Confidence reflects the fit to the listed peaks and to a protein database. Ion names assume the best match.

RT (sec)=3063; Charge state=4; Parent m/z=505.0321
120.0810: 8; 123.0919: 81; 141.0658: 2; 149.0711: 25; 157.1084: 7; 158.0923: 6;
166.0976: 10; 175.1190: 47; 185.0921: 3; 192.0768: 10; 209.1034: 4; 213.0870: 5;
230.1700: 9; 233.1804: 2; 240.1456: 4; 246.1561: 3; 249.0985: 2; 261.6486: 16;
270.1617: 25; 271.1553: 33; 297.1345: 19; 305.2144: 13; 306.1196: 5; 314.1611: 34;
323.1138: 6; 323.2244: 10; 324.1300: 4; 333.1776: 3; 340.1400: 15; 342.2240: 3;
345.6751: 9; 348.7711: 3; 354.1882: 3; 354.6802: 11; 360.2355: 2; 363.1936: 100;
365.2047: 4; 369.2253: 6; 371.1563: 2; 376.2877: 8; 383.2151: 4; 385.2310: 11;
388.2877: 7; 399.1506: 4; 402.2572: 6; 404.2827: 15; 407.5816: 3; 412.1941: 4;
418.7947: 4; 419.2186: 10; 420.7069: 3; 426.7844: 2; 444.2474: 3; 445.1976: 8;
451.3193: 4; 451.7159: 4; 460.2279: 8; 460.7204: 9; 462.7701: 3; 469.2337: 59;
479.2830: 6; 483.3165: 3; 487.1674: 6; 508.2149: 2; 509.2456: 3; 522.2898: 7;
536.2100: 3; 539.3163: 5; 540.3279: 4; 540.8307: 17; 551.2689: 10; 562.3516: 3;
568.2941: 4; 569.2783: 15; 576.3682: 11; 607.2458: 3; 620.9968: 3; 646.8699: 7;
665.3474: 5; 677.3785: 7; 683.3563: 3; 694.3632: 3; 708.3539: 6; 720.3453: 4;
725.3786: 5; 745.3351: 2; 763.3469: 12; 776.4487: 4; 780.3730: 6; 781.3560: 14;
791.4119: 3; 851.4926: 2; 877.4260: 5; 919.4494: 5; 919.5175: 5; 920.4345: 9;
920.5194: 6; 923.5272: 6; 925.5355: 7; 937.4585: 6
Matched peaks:
- y1, 175.1190
- y3, 402.2572
- y4, 539.3163
- y4^2+, 270.1617
- y6, 725.3786
- y6^2+, 363.1936
- y7^2+, 420.7069
- y8, 937.4585
- y8^2+, 469.2337
- b1, 404.2827
- b2^2+, 418.7947
- b3^2+, 483.3165
- b4^2+, 540.8307
- b6^2+, 646.8699
- y1-H2O, 157.1084
- y1-NH3, 158.0923
- y3-NH3, 385.2310
- y4-NH3, 522.2898
- y4-NH3^2+, 261.6486
- y6-NH3, 708.3539
- y6-H2O^2+, 354.1882
- y6-NH3^2+, 354.6802
- y7-NH3^2+, 412.1941
- y8-H2O, 919.4494
- y8-NH3, 920.4345
- y8-H2O^2+, 460.2279
- y8-NH3^2+, 460.7204
- a1, 376.2877
- int(DP-CO), 185.0921
- int(HA), 209.1034
- int(DP), 213.0870
- int(GEH-H2O), 306.1196
- int(GEH), 324.1300
- int(HAR), 365.2047
- int(PDGE), 399.1506
- int(PDGEH), 536.2100
- int(K[+304.2071]E), 562.3516
- int(PDGEHA), 607.2458
- int(K[+304.2071]ED), 677.3785
- whole tag, 305.2144
Likeliest peptide: [+304.2071]-VK[+304.2071]EDPDGEHARR (secure)
Mods: a TMTpro tag on the N-terminus and a TMTpro tag on K2; Precursor mass error: -0.2 ppm; Backbone bonds with an ion: 9 of 11; Source protein: Heterogeneous nuclear ribonucleoprotein M (Hnrnpm, Q9D0E1); Organism: Mus musculus

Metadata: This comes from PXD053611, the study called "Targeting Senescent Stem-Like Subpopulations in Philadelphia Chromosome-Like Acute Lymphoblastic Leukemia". Sampled organism(s): Mus musculus. Experimental condition: run type: fraction series; material: leukemia cells from xenograft; health: CRLF2-rearranged Ph-like B-cell acute lymphoblastic leukemia; treatment: ruxolitinib in vivo; extract: TiO2 phosphopeptide enrichment; mixed channels: ruxolitinib 0, 3, 7, 28, 56 days in two xenograft models; fraction: 16. Digest: trypsin. Recorded with HCD fragmentation (instrument: Q Exactive HF).